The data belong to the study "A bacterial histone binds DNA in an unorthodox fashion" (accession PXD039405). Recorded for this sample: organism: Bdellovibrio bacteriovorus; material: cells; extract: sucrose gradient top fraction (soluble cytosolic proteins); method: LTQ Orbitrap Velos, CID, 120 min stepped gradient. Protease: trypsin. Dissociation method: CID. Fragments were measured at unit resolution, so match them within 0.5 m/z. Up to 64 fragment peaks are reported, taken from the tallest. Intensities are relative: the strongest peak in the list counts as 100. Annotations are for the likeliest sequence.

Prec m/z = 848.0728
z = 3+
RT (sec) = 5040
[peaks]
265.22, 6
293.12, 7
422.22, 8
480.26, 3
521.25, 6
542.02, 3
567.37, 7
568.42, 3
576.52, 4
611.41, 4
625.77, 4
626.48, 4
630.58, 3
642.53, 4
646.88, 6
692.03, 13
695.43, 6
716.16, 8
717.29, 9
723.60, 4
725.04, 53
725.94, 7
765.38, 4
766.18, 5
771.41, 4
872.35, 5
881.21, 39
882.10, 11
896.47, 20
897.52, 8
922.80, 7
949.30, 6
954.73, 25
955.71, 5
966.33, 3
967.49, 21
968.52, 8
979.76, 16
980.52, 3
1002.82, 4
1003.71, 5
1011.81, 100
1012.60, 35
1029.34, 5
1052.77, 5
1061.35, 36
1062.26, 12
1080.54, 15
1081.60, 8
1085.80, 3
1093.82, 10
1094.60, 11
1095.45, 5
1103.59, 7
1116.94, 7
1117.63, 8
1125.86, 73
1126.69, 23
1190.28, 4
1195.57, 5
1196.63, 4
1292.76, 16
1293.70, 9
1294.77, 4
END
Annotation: a2 265.22; b2 293.12; b3 422.22; b4 521.25; y4 567.37; y4 isotope 568.42; b10^2 625.77; y11^2 646.88; y5 695.43; y12^2 725.04; b6-NH3 765.38; y15^2 881.21; y7 896.47; y7 isotope 897.52; y16^2 954.73; b8 966.33; y8 967.49; y8 isotope 968.52; b17-H2O^2 979.76; y17^2 1011.81; y18^2 1061.35; y9 1080.54; y9 isotope 1081.60; y19^2 1125.86; y20^2 1190.28; y10 1195.57; y10 isotope 1196.63; y11 1292.76; y11 isotope 1293.70
Likeliest peptide: YEEVNM(+15.99)ALQRPDIASNQTQYR (secure)
PTMs: oxidation on M6
Molecular formula: C107H168N32O38S
Theoretical neutral mass: 2541.1918 Da
Backbone bonds with an ion: 15 of 20
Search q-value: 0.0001
Protein match: Peptide chain release factor 1 (prfA, Q6MRK9)
Position in protein: 12-32
Taxon: Bdellovibrio bacteriovorus
Residues whose order the peaks leave open: A7-L8, S15-N16, T18-R21